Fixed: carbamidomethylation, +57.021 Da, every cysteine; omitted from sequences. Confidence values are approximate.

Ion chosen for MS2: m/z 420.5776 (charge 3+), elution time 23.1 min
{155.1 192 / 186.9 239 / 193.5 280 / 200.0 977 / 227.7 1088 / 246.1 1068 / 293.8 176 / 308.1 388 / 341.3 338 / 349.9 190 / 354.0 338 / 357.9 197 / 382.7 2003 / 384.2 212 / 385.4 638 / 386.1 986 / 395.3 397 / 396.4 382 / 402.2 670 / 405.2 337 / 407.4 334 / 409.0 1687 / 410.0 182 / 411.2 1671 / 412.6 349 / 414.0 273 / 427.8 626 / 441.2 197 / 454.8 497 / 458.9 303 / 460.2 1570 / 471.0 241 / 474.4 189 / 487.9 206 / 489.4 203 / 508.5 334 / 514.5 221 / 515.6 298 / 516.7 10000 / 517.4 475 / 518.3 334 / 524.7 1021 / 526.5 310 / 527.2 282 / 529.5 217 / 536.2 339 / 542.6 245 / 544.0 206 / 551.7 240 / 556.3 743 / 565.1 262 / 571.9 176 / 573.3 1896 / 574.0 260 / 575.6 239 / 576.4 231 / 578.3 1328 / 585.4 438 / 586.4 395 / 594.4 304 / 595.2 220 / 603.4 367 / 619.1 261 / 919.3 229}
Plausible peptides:
- NLLSQQGIMKK: 0.95
Modifications: none | Calculated monoisotopic mass: 1258.7067 Da | Precursor mass error: +3.4 ppm | Intensity explained: 35% | Bonds covered: 3 of 10 | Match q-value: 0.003
Assignments: 460.2 y8++; 516.7 y9++; 573.3 y10++; 227.7 b2+

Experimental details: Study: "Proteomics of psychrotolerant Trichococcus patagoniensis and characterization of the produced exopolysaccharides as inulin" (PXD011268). The biological material was derived from Trichococcus patagoniensis. The study examines cold adaptation in the psychrotolerant bacterium Trichococcus patagoniensis, which grows best at 30 °C but can grow below 0 °C and produces exopolysaccharide in the cold. Proteomes of cells grown at 0 °C and 30 °C were compared in quadruplicate cultures. Each sample was split into 4 gel slices, and the exopolysaccharide was characterised. The digesting enzyme was trypsin. MS instrument: LTQ Orbitrap | fragmentation: CID. Fragment m/z values are accurate only to about 0.5.